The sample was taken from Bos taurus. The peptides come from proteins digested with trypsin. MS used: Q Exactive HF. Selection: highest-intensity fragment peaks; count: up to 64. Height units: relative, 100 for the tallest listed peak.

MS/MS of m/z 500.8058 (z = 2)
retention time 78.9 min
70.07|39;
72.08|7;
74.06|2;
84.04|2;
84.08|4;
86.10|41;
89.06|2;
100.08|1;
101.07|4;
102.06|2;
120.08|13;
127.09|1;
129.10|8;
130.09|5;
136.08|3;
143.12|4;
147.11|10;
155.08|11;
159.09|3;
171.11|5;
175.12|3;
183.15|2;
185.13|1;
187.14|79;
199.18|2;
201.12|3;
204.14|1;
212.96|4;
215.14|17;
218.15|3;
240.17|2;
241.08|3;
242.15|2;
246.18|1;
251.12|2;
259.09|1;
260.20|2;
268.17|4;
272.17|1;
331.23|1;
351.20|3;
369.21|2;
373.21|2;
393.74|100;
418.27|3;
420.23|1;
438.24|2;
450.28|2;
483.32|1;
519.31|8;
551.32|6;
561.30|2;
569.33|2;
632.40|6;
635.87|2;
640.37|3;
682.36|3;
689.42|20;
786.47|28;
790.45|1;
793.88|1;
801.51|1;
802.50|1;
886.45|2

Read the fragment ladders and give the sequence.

The uncharged mass of the precursor at m/z 500.8058 (2+) is 999.597 Da.

y ladder from the C-terminus, baseline water + proton = 19.018:
y1 147.11: +128.09 = K
y2 218.15: +71.04 = A
y3 331.23: +113.08 = L/I
y4 418.27: +87.04 = S
y5 519.31: +101.04 = T
y6 632.40: +113.09 = L/I
y7 689.42: +57.02 = G
y8 786.47: +97.05 = P
Difference between MH+ and the last y ion: 214.13 = a gap, perhaps L/I + T

In the b series, reading runs from the N-terminus and begins at a proton (1.007):
b2 215.14: +214.13 = a gap, perhaps L/I + T
b4 369.21: +154.07 = a gap, perhaps G + P

The steps fix [214.13 Da]PGLTSLAK, where a mass stands for residues that they leave open. Each L may be isoleucine.

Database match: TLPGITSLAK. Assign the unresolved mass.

- TL: calculated 214.132, observed 214.13
Peptide mass: 999.596 Da (calculated).

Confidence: 0.99
Ions assigned:
70.07: imm. P
74.06: a1+
84.08: imm. K-NH3
86.10: imm. L/I
127.09: internal PG-CO
129.10: y1-H2O+
130.09: y1-NH3+
143.12: internal GI-CO
147.11: y1+
155.08: internal PG
171.11: internal GI
185.13: internal LA
187.14: a2+
201.12: y2-NH3+
215.14: b2+
218.15: y2+
268.17: internal LPG
331.23: y3+
351.20: b4-H2O+
369.21: b4+
373.21: internal TSLA
393.74: y8++
418.27: y4+
450.28: y9++
519.31: y5+
569.33: internal PGITSL
632.40: y6+
689.42: y7+
786.47: y8+